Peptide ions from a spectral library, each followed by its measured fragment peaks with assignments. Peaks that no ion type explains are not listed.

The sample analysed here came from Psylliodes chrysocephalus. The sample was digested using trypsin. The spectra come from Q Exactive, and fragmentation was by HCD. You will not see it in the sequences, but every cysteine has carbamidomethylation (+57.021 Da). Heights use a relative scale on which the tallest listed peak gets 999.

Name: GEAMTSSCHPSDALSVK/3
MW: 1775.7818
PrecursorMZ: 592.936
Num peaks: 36
129.103 218 y1-H2O
130.086 119 y1-NH3
133.043 65 immonium C(cam)
147.113 251 y1
157.134 113 AL-CO internal
159.076 647 a2
175.090 164 AM-CO internal
185.128 56 AL internal
187.071 999 b2
201.087 28 EA internal
203.084 93 AM internal
233.095 54 MT internal
246.182 109 y2
258.108 663 b3
298.098 28 CH internal
304.131 22 AMT internal
333.213 160 y3
389.149 23 b4
408.726 88 y8^2+
446.299 23 y4
477.259 104 y9^2+
517.335 109 y5
557.272 103 y10^2+
600.785 176 y11^2+
644.303 386 y12^2+
685.823 62 y13-H2O^2+
686.319 66 y13-NH3^2+
694.828 956 y13^2+
719.393 30 y7
751.338 70 y14-H2O^2+
760.348 336 y14^2+
786.857 95 y15-H2O^2+
795.865 522 y15^2+
816.448 631 y8
1113.526 47 y10
1287.600 24 y12
Chance of being right: 0.99

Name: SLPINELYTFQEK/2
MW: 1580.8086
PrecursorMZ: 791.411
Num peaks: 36
120.081 183 immonium F
129.102 78 y1-H2O
130.086 54 y1-NH3
136.076 115 immonium Y
147.113 85 y1
173.128 530 a2
183.149 999 LP-CO internal
201.123 224 b2
211.144 400 LP internal
228.135 42 IN internal
244.093 89 NE internal
258.143 78 y2-H2O
298.176 120 b3
325.187 290 PIN internal
339.168 39 INE-H2O internal
357.177 112 INE internal
377.185 29 TFQ internal
386.204 66 y3-H2O
387.187 63 y3-NH3
405.179 30 FQE internal
454.230 316 PINE internal
551.283 176 y4
567.314 130 PINEL internal
652.330 315 y5
682.354 27 y11-H2O^2+
682.842 113 y11-NH3^2+
691.354 632 y11^2+
730.377 53 PINELY internal
815.393 444 y6
928.478 292 y7
1057.517 168 y8
1153.558 40 y9-H2O
1154.547 61 y9-NH3
1171.563 761 y9
1284.648 145 y10
1381.701 199 y11
Chance of being right: 0.99

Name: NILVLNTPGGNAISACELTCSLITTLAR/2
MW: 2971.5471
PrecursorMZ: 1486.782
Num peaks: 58
213.160 53 LV internal
216.098 61 NT internal
228.134 443 b2
246.156 129 y2
313.223 102 a3
326.245 42 ILV internal
327.203 66 VLN internal
329.183 117 LNT internal
341.218 999 b3
359.240 135 y3
397.182 57 PGGNA internal
412.293 60 a4
423.260 44 b4-NH3
428.250 69 VLNT internal
440.287 909 b4
460.288 166 y4
510.266 75 PGGNAI internal
525.373 37 a5
536.346 68 b5-NH3
553.371 278 b5
561.336 500 y5
650.383 40 b6-NH3
667.416 83 b6
674.420 200 y6
750.456 95 b7-H2O
751.439 197 b7-NH3
768.462 452 b7
787.498 71 y7
874.538 132 y8
1034.567 148 y9
1094.052 41 y21-H2O^2+
1094.551 65 y21-H2O^2+ isotope
1103.055 533 y21^2+
1135.614 237 y10
1144.573 59 y22-H2O^2+
1147.619 54 b12-NH3
1153.577 129 y22^2+
1164.631 51 b12
1201.596 49 y23-H2O^2+
1202.079 38 y23-NH3^2+
1248.699 142 y11
1258.625 45 y24-NH3^2+
1259.701 35 b13-H2O
1267.140 51 y24^2+
1277.713 43 b13
1377.740 94 y12
1477.769 35 precursor-H2O^2+
1478.260 94 precursor-NH3^2+
1537.772 259 y13
1608.803 197 y14
1695.840 734 y15
1808.929 186 y16
1879.965 152 y17
2051.022 76 y19
2108.044 94 y20
2187.077 34 y21-H2O
2188.064 55 y21-NH3
2516.240 31 y24-NH3
Chance of being right: 0.99

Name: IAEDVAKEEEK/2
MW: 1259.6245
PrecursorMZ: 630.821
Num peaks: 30
129.102 323 y1-H2O
130.086 64 y1-NH3
147.113 296 y1
157.133 702 a2
185.128 769 b2
201.087 63 AE internal
258.145 194 y2-H2O
276.156 248 y2
314.170 57 b3
316.114 172 AED internal
344.143 35 EDV internal
387.189 69 y3-H2O
415.182 171 AEDV internal
429.198 225 b4
474.239 166 y8^2+
516.226 50 y4-H2O
528.265 47 b5
529.755 233 y9-H2O^2+
530.249 52 y9-NH3^2+
534.240 123 y4
538.757 359 y9^2+
574.277 999 y10^2+
662.339 196 y5
733.377 438 y6
832.445 223 y7
947.468 343 y8
985.489 82 b9
1058.504 43 y9-H2O
1076.505 456 y9
1147.541 262 y10
Chance of being right: 0.99

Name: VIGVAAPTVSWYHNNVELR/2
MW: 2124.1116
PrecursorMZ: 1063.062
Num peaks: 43
159.092 22 immonium W
171.113 43 IG internal
175.120 90 y1
185.165 130 a2
213.160 129 b2
228.135 100 GVA internal
242.152 28 VAA internal
270.182 268 b3
271.179 23 y2-NH3
280.165 15 PTV-H2O internal
288.203 105 y2
298.179 13 PTV internal
299.172 199 GVAA internal
341.258 117 a4
343.162 22 NVE internal
369.253 87 b4
417.248 46 y3
440.290 118 b5
483.327 107 a6
511.325 126 b6
630.358 22 y5
708.857 15 y11^2+
744.400 102 y6
798.904 16 y13-H2O^2+
799.394 44 y13-NH3^2+
807.904 559 y13^2+
843.423 194 y14^2+
878.947 136 y15^2+
881.466 136 y7
928.482 17 y16^2+
956.996 122 y17^2+
1044.523 153 y8
1054.055 20 precursor-H2O^2+
1054.554 58 precursor-NH3^2+
1230.612 91 y9
1317.629 278 y10
1416.711 51 y11
1517.759 55 y12
1596.786 17 y13-H2O
1614.799 999 y13
1685.845 213 y14
1756.881 238 y15
1912.974 58 y17
Chance of being right: 0.99

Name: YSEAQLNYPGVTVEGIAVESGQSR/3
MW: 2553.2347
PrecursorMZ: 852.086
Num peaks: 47
175.119 120 y1
201.124 118 VT internal
229.118 66 VE internal
242.149 60 QL internal
251.103 46 b2
254.149 101 PGV internal
262.149 75 y2
286.140 72 VEG internal
330.165 65 TVE internal
362.132 66 b3-H2O
380.142 64 b3
387.189 51 TVEG internal
390.209 64 y3
416.180 43 SEAQ internal
447.231 281 y4
451.182 70 b4
493.255 41 y10-H2O^2+
534.263 430 y5
579.241 133 b5
583.308 115 PGVTVE internal
645.298 56 y6-H2O
646.287 123 y6-NH3
663.306 667 y6
674.315 37 b6-H2O
692.327 109 b6
762.374 752 y7
789.337 71 b7-NH3
793.410 100 y16^2+
806.363 162 b7
815.404 39 y8-H2O
833.412 999 y8
874.947 48 y17^2+
946.498 162 y9
951.412 67 b8-H2O
952.405 126 b8-NH3
969.423 278 b8
1003.518 526 y10
1114.559 57 y11-H2O
1123.505 61 b10
1132.560 408 y11
1222.568 83 b11
1231.623 70 y12
1305.619 72 b12-H2O
1306.597 67 b12-NH3
1323.628 66 b12
1332.672 95 y13
1608.765 70 b15
Chance of being right: 0.99